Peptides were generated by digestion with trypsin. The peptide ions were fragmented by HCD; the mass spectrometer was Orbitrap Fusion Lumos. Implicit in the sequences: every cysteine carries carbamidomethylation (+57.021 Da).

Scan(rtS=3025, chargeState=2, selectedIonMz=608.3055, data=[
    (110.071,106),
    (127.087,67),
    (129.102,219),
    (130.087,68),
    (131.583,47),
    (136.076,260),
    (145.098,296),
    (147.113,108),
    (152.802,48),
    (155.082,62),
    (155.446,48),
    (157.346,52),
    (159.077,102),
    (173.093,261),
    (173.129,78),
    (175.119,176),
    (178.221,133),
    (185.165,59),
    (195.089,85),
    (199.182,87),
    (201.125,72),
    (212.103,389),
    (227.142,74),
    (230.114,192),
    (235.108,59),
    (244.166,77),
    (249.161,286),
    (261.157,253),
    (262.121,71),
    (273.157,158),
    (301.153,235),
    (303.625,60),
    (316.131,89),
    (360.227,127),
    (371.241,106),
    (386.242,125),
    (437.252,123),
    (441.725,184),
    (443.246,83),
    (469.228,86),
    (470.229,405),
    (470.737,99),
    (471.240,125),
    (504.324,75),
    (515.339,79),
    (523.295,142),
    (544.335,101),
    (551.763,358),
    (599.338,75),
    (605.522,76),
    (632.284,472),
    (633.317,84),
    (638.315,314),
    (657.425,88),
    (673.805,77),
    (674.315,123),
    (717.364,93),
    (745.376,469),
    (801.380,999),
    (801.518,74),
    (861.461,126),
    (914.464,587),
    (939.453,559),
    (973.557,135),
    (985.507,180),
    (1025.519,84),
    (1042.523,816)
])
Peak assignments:
175.119  y1 +R
469.228  y3 +MY
632.284  y4 +Y
745.376  y5 +I
441.725  y6(2+) +H
939.453  y7 +G
470.229  y7(2+)
551.763  y8(2+) +Y
471.240  b4
249.161  a2
110.071  imm H
136.076  imm Y
Rank 1: LYGHIYMYR, probability 0.99
Molecular formula: C58H82N14O13S | Calculated mass: 1214.5906 Da | Precursor mass error: +4.8 ppm | Bonds covered: 7 of 8 | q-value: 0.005 | Residues the ladder does not order: M7-Y8
Likely interfering peptide: ATGALYDYVNK, charge 2, m/z 607.81; its peaks: y1 147.113, b2 173.093, b3 230.114, y2 261.157, b4 301.153, y3 360.227, y5 638.315, y6 801.380, y7 914.464, y8 985.507, y9 1042.523